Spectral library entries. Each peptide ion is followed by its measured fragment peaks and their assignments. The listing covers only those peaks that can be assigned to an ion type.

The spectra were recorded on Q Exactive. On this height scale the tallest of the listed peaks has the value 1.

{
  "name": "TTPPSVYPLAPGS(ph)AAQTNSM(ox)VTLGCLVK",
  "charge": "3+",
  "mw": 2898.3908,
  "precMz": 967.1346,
  "Mz": [246.182, 282.145, 282.182, 359.265, 381.214, 462.275, 519.297, 524.775, 544.277, 565.297, 583.306, 632.385, 728.367, 733.429, 746.376, 832.499, 833.514, 887.943, 888.439, 899.782, 956.503, 979.536, 1002.572, 1009.536, 1027.548, 1066.565, 1116.608, 1180.610, 1217.657, 1264.642, 1281.655, 1409.706, 1480.770],
  "I": [0.346, 0.407, 0.254, 0.277, 0.493, 0.198, 0.902, 0.182, 0.975, 0.311, 0.399, 0.438, 0.534, 1.000, 0.601, 0.491, 0.195, 0.209, 0.334, 0.231, 0.184, 0.393, 0.241, 0.475, 0.685, 0.704, 0.365, 0.632, 0.443, 0.198, 0.737, 0.353, 0.181],
  "label": ["y2", "b3-H2O", "int(PLA)", "y3", "int(PPSV)", "y4", "y5", "y10-H2O 2+", "int(PPSVY)", "b6-H2O", "b6", "y6", "b7-H2O", "y7", "b7", "y8", "y8 iso1", "y18-H3PO4 2+", "y18-H3PO4 2+ iso1", "y26 3+", "b9", "y9", "y10-CH4SO", "b10-H2O", "b10", "y10", "y11-CH4SO", "y11", "y12-CH4SO", "y12-NH3", "y12", "y13", "y14"]
}
ID confidence: 98%